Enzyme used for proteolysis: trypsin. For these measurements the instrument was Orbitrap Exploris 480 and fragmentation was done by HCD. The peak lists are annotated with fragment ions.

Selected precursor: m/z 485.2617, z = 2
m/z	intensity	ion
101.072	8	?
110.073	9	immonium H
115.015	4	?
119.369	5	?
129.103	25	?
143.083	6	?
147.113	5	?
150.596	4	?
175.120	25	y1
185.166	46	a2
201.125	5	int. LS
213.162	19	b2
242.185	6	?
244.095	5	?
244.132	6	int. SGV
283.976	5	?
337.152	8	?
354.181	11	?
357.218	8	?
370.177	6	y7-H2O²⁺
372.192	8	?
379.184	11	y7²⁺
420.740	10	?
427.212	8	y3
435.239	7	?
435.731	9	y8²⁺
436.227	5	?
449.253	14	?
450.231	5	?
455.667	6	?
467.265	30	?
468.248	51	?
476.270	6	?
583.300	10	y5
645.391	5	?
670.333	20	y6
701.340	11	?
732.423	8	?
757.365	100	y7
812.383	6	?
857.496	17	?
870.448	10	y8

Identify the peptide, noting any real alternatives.
VLSSGVHDR, secure, 99%

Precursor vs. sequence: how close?
With a calculated m/z of 485.2592, the error comes to +5.1 ppm.